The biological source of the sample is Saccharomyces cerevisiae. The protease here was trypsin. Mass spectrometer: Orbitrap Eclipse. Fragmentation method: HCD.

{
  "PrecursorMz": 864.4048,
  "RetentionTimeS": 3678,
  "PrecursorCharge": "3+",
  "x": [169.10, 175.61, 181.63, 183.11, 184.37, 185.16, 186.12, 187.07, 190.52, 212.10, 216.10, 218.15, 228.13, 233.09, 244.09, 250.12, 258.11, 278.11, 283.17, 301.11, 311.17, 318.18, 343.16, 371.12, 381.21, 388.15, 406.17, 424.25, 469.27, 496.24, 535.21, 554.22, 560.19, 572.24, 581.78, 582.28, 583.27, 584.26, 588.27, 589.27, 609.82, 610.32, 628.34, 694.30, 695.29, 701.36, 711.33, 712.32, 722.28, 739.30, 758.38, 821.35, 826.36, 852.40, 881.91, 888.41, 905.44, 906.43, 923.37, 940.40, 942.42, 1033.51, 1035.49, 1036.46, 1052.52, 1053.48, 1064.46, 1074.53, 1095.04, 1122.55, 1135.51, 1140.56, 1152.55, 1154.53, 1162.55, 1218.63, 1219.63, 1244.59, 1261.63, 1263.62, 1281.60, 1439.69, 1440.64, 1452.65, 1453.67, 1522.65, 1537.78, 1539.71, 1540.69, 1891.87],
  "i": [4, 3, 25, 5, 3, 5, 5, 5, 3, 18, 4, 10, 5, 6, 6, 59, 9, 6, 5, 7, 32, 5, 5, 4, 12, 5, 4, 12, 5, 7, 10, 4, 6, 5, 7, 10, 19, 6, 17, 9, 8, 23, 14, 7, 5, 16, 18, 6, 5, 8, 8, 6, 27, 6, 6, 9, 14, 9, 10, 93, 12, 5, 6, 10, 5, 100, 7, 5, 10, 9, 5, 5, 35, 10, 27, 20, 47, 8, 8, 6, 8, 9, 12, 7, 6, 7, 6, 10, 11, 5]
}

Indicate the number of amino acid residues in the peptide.
Its length is 23 residues.

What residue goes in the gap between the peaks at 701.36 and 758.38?
They sit 57.02 apart, and that matches glycine (G) (residue mass 57.02).

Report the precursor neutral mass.
From (m/z − 1.00728) × 3 we get 2590.193 Da.

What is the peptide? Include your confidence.
1. NYPNVLGFFSGNEVINDQSDYAK	almost certain

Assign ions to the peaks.
1053.48 y9 | 940.40 y8 | 250.12 a2 | 1152.55 y10 | 311.17 internal-PNV | 826.36 y7 | 583.27 y5 | 711.33 y6 | 212.10 internal-PN | 588.27 b5 | 701.36 b6 | 628.34 internal-PNVLGF | 905.44 b8 | 381.21 y3 | 424.25 internal-PNVL | 1539.71 y14 | 923.37 y8-NH3 | 218.15 y2 | 1036.46 y9-NH3 | 888.41 b8-NH3 | 758.38 b7 | 1281.60 y11 | 1452.65 y13 | 1522.65 y14-NH3 | 301.11 internal-GNE | 496.24 y4 | 694.30 y6-NH3 | 244.09 internal-NE | 278.11 b2 | 1035.49 b9-NH3 | 1052.52 b9 | 388.15 internal-SGNE | 228.13 internal-IN | 343.16 internal-NEV | 406.17 internal-FSGN | 216.10 internal-QS

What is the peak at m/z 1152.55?
Peak m/z 1152.55 -> y10: the last 10 residues (VINDQSDYAK), charge 1+.

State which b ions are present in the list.
b2, b5, b6, b7, b8 and b9.